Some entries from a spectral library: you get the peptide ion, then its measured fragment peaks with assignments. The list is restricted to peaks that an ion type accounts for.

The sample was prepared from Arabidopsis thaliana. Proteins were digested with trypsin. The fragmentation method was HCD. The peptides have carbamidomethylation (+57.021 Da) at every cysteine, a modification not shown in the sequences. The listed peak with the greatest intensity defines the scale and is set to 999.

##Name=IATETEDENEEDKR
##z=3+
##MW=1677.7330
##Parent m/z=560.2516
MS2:
1393.558 114 <y11>, 1264.531 481 <y10>, 1247.520 79 <y10-18 13C>, 1246.515 58 <y10-18>, 1163.482 411 <y9>, 1145.463 87 <y9-18>, 1034.439 850 <y8>, 1017.416 143 <y8-17>
919.413 419 <y7>, 902.394 136 <y7-17>, 901.408 106 <y7-18>, 790.372 433 <y6>, 783.334 86 <y13(2+)>, 773.344 144 <y6-17>, 747.817 122 <y12(2+)>, 739.309 55 <y12-17(2+)>
697.292 63 <y11(2+)>, 688.287 121 <y11-18(2+)>, 676.328 203 <y5>, 658.313 85 <y5-18>, 632.771 328 <y10(2+)>, 582.247 143 <y9(2+)>, 573.240 96 <y9-18(2+)>, 547.285 231 <y4>
517.726 95 <y8(2+)>, 451.205 87 <y7-18(2+)>, 418.242 170 <y3>, 395.687 58 <y6(2+)>, 346.126 118 <int(TED)>, 328.114 54 <int(TED-18)>, 303.214 999 <y2>, 268.166 59 <b3-18>
245.077 127 <int(ED)>, 231.098 543 <int(TE)>, 227.067 59 <int(ED-18)>, 217.082 58 <int(ED-28)>, 213.087 227 <int(TE-18)>, 203.102 580 <int(TE-28)>, 185.128 370 <b2>, 175.119 378 <y1>
173.092 122 <int(AT)>, 157.133 525 <a2>, 155.081 105 <int(AT-18)>, 145.097 95 <int(AT-28)>
Estimated probability: 99%

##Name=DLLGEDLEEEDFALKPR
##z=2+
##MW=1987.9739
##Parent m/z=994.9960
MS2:
1647.772 999 <y14>, 1461.722 570 <y12>, 1233.598 811 <y10>, 1104.568 727 <y9>, 975.522 556 <y8>, 846.475 561 <y7>, 731.460 525 <y6>, 584.391 229 <y5>
415.182 263 <int(LGED)>, 400.268 277 <y3>, 302.100 237 <int(GED)>, 272.172 482 <y2>, 229.118 613 <b2>, 201.123 706 <a2>, 175.119 287 <y1>
Estimated probability: 99%

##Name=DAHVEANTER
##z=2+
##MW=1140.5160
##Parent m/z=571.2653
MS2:
818.398 999 <y7>, 719.328 766 <y6>, 590.285 168 <y5>, 478.236 197 <y8(2+)>, 324.129 575 <b3>, 306.118 181 <b3-18>, 175.119 198 <y1>, 110.071 557 <imm. H>
Estimated probability: 99%

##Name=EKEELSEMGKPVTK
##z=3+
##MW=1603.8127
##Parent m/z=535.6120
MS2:
976.519 257 <y9>, 889.481 155 <y8>, 760.439 432 <y7>, 629.399 641 <y6>, 572.382 91 <y5>, 498.218 227 <b4-18>, 488.761 110 <y9(2+)>, 444.282 999 <y4>
380.722 114 <y7(2+)>, 372.178 97 <int(EEL)>, 369.177 184 <b3-18>, 325.224 86 <int(KPV)>, 317.164 135 <int(MGK)>, 315.204 72 <y6(2+)>, 298.174 173 <int(PVT)>, 248.160 339 <y2>
240.134 356 <b2-18>, 230.151 84 <a2>, 147.112 416 <y1>
Estimated probability: 99%